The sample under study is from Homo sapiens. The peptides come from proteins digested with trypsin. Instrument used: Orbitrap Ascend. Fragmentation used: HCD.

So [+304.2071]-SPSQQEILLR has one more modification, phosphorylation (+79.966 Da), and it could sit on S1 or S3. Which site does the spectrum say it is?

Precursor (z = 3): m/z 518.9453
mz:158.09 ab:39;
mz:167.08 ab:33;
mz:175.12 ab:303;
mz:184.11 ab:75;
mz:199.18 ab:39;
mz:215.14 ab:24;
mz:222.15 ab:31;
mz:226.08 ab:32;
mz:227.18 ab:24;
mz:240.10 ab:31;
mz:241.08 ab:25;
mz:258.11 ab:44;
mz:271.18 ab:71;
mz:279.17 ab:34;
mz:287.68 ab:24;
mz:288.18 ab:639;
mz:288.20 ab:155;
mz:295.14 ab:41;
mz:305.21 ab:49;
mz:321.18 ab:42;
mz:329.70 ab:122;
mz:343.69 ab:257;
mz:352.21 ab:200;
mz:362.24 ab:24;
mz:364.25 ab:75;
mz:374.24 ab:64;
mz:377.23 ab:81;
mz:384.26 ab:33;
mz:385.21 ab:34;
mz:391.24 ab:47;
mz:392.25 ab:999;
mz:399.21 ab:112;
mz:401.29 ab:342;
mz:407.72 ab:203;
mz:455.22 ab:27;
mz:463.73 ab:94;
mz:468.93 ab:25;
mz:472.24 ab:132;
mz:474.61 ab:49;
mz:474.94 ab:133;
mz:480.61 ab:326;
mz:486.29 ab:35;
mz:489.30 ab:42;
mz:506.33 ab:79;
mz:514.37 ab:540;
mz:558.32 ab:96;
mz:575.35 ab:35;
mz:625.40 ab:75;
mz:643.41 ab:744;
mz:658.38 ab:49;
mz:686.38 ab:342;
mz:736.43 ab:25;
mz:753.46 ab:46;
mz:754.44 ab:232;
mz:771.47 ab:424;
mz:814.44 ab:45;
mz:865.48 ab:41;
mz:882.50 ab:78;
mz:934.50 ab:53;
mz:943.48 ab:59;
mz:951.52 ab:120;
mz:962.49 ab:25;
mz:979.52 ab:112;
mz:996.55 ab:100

b_1 at 392.25 and b_2 at 489.30 will fit S3 but will not fit S1. The peptide is [+304.2071]-SPS[+79.9663]QQEILLR; the site is S3.

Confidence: very strong, 98%
Labelled peaks: y_1 = 175.12 | y_2 = 288.20 | y_3 = 401.29 | y_4 = 514.37 | y_5 = 643.41 | y_6 = 771.47 | b_1 = 392.25 | b_2 = 489.30 | y_1-NH3 = 158.09 | y_2-NH3 = 271.18 | y_3-NH3 = 384.26 | y_5-H2O = 625.40 | y_6-H2O = 753.46 | y_6-NH3 = 754.44 | y_6-H2O^2+ = 377.23 | y_7-NH3 = 882.50 | b_3-H3PO4 = 558.32 | b_4-H3PO4 = 686.38 | b_5-H3PO4 = 814.44 | b_6-H3PO4 = 943.48 | a_1 = 364.25 | prec-H3PO4^3+ = 486.29 | internal-IL-CO = 199.18 | internal-IL = 227.18 | internal-QE-H2O = 240.10 | internal-QE = 258.11 | intact tag = 305.21